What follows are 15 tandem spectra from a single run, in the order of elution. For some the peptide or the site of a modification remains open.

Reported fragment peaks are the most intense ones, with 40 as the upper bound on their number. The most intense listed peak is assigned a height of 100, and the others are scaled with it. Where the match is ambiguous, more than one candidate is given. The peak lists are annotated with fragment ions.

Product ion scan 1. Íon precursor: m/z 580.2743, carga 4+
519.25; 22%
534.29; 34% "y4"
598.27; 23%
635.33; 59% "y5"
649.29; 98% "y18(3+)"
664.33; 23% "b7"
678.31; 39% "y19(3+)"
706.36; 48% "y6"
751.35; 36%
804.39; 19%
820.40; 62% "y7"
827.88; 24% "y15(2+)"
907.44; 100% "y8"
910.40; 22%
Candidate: TIASPGHGIMAMDESNATC[+57.0215]GK[+14.0157]R
Estimated probability: 30%
Competing matches: TIASPGHGIMAMDESNATC[+57.0215]GKR[+14.0157] (5%); none of these (65%)

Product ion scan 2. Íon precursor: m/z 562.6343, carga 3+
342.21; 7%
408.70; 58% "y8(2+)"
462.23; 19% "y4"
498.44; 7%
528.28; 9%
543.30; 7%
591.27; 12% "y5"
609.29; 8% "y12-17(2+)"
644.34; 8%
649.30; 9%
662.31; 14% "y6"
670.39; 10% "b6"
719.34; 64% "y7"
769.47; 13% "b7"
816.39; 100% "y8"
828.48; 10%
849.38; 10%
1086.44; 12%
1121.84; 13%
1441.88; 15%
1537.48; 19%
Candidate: LLKPSMVTPGAEATDR
Estimated probability: 90%

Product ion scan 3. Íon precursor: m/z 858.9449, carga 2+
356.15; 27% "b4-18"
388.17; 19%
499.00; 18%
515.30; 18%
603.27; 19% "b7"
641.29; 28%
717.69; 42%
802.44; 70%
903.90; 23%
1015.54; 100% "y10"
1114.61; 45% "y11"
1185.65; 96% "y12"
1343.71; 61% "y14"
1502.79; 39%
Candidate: SQSASAAVNVTADASIPK
Estimated probability: 90%

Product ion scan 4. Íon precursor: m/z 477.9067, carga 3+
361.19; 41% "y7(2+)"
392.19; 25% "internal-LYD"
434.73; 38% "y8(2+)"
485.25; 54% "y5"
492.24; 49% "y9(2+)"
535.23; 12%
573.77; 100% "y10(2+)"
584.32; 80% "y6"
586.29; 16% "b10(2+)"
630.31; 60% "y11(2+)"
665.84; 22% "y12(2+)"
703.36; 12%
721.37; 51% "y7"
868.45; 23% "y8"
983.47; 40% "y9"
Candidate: TALYDFHVAH[+15.9949]GGK
Estimated probability: 65%
Competing matches: none of these (35%)

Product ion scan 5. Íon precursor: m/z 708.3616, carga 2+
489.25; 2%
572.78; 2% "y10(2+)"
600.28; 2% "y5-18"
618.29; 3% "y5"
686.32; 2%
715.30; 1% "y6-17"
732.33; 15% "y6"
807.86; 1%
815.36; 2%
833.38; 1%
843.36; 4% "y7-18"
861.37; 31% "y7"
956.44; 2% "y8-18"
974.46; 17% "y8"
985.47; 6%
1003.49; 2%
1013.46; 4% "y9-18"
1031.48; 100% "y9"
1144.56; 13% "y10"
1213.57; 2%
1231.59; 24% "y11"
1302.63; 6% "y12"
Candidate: LASIGLENT[+27.9949]EANR
Estimated probability: 90%

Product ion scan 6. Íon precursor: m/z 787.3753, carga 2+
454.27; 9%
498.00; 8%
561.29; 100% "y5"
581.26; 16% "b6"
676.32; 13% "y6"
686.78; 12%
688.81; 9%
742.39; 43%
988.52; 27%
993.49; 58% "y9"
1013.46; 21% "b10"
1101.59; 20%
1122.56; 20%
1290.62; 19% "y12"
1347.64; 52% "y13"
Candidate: PEGPAEGFIDPSTEK
Estimated probability: 90%

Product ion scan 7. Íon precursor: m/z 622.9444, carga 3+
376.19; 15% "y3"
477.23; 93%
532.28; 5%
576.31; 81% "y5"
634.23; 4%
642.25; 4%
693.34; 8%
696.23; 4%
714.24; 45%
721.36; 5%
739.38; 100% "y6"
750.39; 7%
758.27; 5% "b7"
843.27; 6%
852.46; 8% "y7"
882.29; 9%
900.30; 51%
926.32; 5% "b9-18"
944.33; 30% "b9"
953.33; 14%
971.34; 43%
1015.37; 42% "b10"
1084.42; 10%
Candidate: SAEMVTDEGAIYVTSNR with an aluminium ion in place of three protons (+23.958 Da); the site is not settled
Estimated probability: 40%
Competing matches: none of these (60%)

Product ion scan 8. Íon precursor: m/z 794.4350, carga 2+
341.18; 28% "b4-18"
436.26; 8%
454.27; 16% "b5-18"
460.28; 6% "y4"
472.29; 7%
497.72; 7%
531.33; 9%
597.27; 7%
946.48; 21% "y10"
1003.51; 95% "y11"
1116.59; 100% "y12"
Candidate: GVTTIIGGGDSVAAVE[+14.0157]K
Estimated probability: 30%
Competing matches: none of these (70%)

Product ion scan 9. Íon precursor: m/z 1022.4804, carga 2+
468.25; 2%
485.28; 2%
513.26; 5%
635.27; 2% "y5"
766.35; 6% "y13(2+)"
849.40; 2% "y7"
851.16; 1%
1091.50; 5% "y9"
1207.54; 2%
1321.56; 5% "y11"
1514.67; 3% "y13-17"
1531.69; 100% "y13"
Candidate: ADLNVPLDDNQTIT[+27.9949]DDTR
Estimated probability: 20%
Competing matches: ADLNVPLDDNQTITDDT[+27.9949]R (20%); none of these (60%)

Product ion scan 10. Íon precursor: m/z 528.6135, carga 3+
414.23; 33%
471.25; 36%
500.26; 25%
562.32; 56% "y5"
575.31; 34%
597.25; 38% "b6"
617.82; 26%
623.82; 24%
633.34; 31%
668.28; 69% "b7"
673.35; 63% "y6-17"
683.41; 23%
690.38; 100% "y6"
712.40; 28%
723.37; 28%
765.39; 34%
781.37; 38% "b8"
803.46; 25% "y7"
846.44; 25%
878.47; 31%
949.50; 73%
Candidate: SAVDSIALLQSNLTK plus an aluminium ion in place of three protons (+23.958 Da), site not determined
Estimated probability: 40%
Competing matches: none of these (60%)

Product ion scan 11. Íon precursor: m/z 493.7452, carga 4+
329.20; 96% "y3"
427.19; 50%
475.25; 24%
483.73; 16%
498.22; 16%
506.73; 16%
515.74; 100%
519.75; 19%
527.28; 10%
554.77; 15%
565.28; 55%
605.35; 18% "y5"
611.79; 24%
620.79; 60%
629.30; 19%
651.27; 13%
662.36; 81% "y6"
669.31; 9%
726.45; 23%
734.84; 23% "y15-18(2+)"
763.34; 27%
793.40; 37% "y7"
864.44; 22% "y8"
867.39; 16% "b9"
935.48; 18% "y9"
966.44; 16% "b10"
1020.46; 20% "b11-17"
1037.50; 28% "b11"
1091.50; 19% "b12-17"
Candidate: LTGITGGDQVAAAMGIYGPR and an aluminium ion in place of three protons (+23.958 Da), position not fixed by the fragments
Estimated probability: 40%
Competing matches: none of these (60%)

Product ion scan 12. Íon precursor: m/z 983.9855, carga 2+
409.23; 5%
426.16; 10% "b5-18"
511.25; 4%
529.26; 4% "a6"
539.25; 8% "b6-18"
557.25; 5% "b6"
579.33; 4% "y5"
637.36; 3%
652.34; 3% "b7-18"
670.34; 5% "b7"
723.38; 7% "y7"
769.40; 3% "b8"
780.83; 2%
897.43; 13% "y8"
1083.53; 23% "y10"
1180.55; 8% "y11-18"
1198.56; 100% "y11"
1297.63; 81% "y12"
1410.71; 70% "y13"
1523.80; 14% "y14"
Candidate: EAEGGLLVDVSC[+71.0371]GSGLFSR
Estimated probability: 40%
Competing matches: none of these (60%)

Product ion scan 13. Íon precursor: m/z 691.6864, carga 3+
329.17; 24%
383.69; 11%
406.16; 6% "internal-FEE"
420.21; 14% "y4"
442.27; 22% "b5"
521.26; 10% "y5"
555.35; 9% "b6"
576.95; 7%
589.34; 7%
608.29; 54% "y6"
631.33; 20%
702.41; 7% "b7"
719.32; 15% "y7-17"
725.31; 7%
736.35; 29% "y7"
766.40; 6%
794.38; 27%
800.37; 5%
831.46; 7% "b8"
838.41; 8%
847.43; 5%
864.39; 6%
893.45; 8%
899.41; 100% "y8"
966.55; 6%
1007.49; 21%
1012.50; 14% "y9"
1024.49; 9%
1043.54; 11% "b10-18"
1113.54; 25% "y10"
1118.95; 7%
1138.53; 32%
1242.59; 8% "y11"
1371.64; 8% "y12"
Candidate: ISGAILFEETLYQSTTDGK
Estimated probability: 99%

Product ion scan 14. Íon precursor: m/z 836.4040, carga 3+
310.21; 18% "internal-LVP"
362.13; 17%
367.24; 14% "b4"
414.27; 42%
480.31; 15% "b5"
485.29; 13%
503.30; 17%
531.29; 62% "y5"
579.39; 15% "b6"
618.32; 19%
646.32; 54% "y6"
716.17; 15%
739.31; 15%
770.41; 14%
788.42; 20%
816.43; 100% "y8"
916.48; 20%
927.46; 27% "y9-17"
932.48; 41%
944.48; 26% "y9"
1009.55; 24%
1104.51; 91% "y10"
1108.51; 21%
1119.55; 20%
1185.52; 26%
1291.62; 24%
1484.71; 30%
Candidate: GLVPLVGSYDESWC[+57.0215]QGLDGLAS[+27.9949]R
Estimated probability: 35%
Competing matches: none of these (65%)

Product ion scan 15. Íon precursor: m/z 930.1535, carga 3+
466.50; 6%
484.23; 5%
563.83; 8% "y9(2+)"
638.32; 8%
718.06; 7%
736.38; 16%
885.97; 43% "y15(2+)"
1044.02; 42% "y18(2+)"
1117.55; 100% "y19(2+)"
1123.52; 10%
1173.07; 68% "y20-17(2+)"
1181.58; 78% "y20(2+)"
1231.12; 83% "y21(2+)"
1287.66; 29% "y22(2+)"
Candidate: TLLVQFNSDAIDETDLLEETLRPR
Estimated probability: 90%

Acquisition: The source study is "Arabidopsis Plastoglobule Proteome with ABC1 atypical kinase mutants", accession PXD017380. This one is from Arabidopsis thaliana. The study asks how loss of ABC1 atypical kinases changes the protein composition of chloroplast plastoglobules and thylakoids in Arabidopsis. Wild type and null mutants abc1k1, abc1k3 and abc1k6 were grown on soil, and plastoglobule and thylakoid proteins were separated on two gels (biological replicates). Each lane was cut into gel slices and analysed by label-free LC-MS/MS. Peptides were produced with trypsin as the protease. MS used: Q Exactive.